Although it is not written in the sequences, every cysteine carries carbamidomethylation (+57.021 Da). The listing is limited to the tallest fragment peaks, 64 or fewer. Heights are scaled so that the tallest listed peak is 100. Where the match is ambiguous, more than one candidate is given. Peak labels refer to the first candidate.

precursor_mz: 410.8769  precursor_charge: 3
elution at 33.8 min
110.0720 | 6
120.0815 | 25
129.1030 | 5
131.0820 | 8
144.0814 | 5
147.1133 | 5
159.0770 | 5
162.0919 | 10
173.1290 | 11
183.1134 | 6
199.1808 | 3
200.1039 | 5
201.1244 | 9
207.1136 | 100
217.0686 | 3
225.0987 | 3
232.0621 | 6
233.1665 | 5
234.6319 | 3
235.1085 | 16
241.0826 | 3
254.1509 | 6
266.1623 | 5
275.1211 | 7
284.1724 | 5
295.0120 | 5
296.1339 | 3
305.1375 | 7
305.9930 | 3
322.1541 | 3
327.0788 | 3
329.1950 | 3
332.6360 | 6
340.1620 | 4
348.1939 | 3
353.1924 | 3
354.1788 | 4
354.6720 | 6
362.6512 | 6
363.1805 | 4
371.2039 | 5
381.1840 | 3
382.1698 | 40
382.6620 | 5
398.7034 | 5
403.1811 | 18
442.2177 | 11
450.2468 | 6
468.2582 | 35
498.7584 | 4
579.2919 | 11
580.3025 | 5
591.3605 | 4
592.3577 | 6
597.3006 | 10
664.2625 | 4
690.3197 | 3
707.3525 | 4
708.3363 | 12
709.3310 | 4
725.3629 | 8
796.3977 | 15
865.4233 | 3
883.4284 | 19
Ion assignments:
- 147.1133: y1 +K
- 284.1724: y2 +H
- 371.2039: y3 +S
- 468.2582: y4 +P
- 234.6319: y4^2
- 597.3006: y5 +E
- 725.3629: y6 +Q
- 363.1805: y6^2
- 796.3977: y7 +A
- 398.7034: y7^2
- 883.4284: y8 +S
- 442.2177: y8^2
- 498.7584: y9^2 +L
- 235.1085: b2 +SF
- 348.1939: b3 +L
- 129.1030: y1-18
- 266.1623: y2-18
- 353.1924: y3-18
- 354.1788: y3-17
- 450.2468: y4-18
- 579.2919: y5-18
- 707.3525: y6-18
- 708.3363: y6-17
- 354.6720: y6-17^2
- 865.4233: y8-18
- 207.1136: a2
- 131.0820: SA-28 internal
- 159.0770: SA internal
- 173.1290: LS-28 internal
- 183.1134: LS-18 internal
- 200.1039: AQ internal
- 201.1244: LS internal
- 225.0987: SH internal
- 322.1541: PSH internal
- 110.0720: H immonium
- 120.0815: F immonium
Matches:
  SFLSAQEPSHK (99%)
Mods: none; Explained intensity: 68%; Backbone bonds with an ion: 9 of 10; Protein's organism: Homo sapiens; Precursor neutral mass: 1229.609 Da

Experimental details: The sample analysed here came from Homo sapiens. Fragmentation was done with HCD.